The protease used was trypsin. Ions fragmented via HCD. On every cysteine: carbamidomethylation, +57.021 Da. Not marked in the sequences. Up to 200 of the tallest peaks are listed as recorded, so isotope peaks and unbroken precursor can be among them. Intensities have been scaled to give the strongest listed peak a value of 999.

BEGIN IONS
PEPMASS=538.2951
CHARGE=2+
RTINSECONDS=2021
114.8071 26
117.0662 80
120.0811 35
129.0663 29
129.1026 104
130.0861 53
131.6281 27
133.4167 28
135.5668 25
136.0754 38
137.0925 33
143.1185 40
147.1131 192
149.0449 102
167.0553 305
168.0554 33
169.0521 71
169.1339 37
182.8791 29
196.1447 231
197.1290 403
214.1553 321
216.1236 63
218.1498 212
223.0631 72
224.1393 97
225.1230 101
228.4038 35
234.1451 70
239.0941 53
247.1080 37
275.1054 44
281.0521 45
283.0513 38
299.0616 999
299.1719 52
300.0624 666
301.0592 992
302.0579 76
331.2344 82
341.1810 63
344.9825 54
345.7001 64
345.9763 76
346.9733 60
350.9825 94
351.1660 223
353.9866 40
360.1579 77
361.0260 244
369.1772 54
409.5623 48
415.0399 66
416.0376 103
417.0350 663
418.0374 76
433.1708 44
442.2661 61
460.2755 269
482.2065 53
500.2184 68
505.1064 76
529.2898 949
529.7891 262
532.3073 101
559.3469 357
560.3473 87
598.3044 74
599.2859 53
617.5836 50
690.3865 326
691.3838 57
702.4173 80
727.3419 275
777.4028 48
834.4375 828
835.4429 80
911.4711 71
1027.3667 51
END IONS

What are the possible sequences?
QLGSMVEIAK [99%]

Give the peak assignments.
147.1131 y1, 218.1498 y2, 331.2344 y3, 460.2755 y4, 559.3469 y5, 690.3865 y6, 345.7001 y6++, 834.4375 y8, 299.1719 b3, 129.1026 y1-H2O, 130.0861 y1-NH3, 442.2661 y4-H2O, 224.1393 b2-H2O, 225.1230 b2-NH3, 369.1772 b4-NH3, 500.2184 b5-NH3, 598.3044 b6-H2O, 599.2859 b6-NH3, 727.3419 b7-H2O, 911.4711 b9-H2O, 214.1553 a2, 529.2898 prec-H2O++, 360.1579 MVE internal, 529.7891 prec-H2O++ iso1, 560.3473 y5 iso1, 691.3838 y6 iso1, 835.4429 y8 iso1

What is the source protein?
E3 ubiquitin-protein ligase TRIM39 (TRIM39, Q9HCM9), residues 83 to 92.

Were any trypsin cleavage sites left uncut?
It has none.

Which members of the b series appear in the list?
b3.

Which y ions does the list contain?
y1, y2, y3, y4, y5, y6 and y8.